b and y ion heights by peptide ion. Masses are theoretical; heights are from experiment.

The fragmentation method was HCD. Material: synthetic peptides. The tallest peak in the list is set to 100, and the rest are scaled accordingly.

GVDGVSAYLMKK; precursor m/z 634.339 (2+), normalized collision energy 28
147.113 59 (y1),
157.097 26 (b2),
272.124 23 (b3),
275.208 19 (y2),
329.146 21 (b4),
428.214 12 (b5),
498.781 20 (y9^2+),
556.294 33 (y10^2+),
682.396 15 (y5),
753.433 15 (y6),
840.465 100 (y7),
996.555 21 (y9),
1111.582 54 (y10)

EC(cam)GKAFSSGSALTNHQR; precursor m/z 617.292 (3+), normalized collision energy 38
175.119 36 (y1),
220.622 7 (y3^2+),
290.081 6 (b2),
303.178 19 (y2),
328.167 4 (y5^2+),
384.709 4 (y6^2+),
420.228 5 (y7^2+),
440.236 24 (y3),
492.254 5 (y9^2+),
546.234 7 (b5),
554.279 38 (y4),
579.286 7 (y11^2+),
655.327 100 (y5),
693.302 5 (b6),
752.387 5 (y14^2+),
768.411 51 (y6),
839.448 23 (y7),
926.480 12 (y8),
983.502 18 (y9),
1070.534 13 (y10),
1157.566 15 (y11),
1304.634 4 (y12)

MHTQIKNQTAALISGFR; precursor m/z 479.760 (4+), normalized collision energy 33
175.119 28 (y1),
233.624 2 (y4^2+),
269.107 40 (b2),
322.187 2 (y2),
370.154 2 (b3),
379.209 26 (y3),
466.241 100 (y4),
491.250 3 (b8^2+),
498.213 8 (b4),
579.325 37 (y5),
581.307 3 (b16^3+),
611.297 13 (b5),
612.811 8 (b11^2+),
669.353 7 (b12^2+),
692.409 8 (y6),
739.392 3 (b6),
763.446 7 (y7)

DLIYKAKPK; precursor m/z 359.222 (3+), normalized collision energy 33
147.113 100 (y1),
229.118 14 (b2),
244.166 44 (y2),
286.200 9 (y5^2+),
367.732 21 (y6^2+),
372.261 9 (y3),
424.274 18 (y7^2+),
443.298 24 (y4),
571.393 29 (y5),
734.456 17 (y6)

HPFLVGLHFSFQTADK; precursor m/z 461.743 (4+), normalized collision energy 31
147.113 50 (y1),
217.616 3 (y4^2+),
235.119 77 (b2),
262.140 71 (y2),
297.674 3 (b5^2+),
333.177 52 (y3),
382.187 70 (b3),
382.726 9 (b7^2+),
434.225 100 (y4),
451.256 67 (b8^2+),
495.271 87 (b4),
524.790 35 (b9^2+),
540.759 9 (y9^2+),
562.283 6 (y5),
568.306 48 (b10^2+),
594.340 5 (b5),
625.812 16 (y11^2+),
641.840 9 (b11^2+),
651.361 9 (b6),
764.445 33 (b7),
796.384 9 (y7),
901.504 16 (b8),
943.452 9 (y8)

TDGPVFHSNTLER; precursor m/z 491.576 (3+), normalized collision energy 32
175.119 16 (y1),
217.082 44 (b2),
274.103 7 (b3),
304.162 6 (y2),
417.246 6 (y3),
428.717 38 (y7^2+),
502.251 48 (y8^2+),
518.293 9 (y4),
551.786 14 (y9^2+),
600.312 35 (y10^2+),
628.823 100 (y11^2+),
632.336 17 (y5),
686.336 32 (y12^2+),
719.368 79 (y6),
856.427 71 (y7),
1003.496 44 (y8),
1102.564 11 (y9)